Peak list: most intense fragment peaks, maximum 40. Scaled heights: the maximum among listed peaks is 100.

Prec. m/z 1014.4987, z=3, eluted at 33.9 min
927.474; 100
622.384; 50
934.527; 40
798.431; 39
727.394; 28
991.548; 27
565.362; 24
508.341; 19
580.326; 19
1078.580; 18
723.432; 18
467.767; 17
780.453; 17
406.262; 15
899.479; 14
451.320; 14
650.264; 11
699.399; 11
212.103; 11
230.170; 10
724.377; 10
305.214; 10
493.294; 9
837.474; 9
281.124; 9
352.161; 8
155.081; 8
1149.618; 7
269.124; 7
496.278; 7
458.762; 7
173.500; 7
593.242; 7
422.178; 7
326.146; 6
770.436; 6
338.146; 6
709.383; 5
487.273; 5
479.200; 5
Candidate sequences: {"(+304.21)-TSSFAEPGGGGGGGGGGPGGSASGPGGTGGGK(+304.21)": "99%"}
Modifications: a TMTpro tag on the N-terminus and a TMTpro tag on K32
Chemical formula: C113[13C]14H199N35[15N]4O47
Theoretical neutral mass: 3040.4732 Da
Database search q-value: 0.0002
Protein's organism: Rattus norvegicus
Order not shown by the fragments: P7-G17, P18-S21
Identified fragments: 927.474: b6 | 622.384: y4 | 934.527: y8 | 798.431: b5 | 727.394: b4 | 991.548: y9 | 565.362: y3 | 508.341: y2 | 580.326: b3 | 1078.580: y10 | 723.432: y5 | 467.767: y8++ | 780.453: y6 | 406.262: b1 | 899.479: a6 | 451.320: y1 | 699.399: a4 | 212.103: int(PGG) | 724.377: y15++ | 305.214: cleaved tag | 493.294: b2 | 837.474: y7 | 155.081: int(PG) | 1149.618: y11 | 269.124: int(PGGG) | 496.278: y9++ | 458.762: y8-H2O++ | 326.146: int(PGGGG) | 770.436: a5 | 709.383: b4-H2O | 487.273: y9-H2O++

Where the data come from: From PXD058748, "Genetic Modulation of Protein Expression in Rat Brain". Source organism: Rattus norvegicus. Proteins were cut into peptides with trypsin. The mass spectrometer used was Orbitrap Fusion, with HCD as the fragmentation method.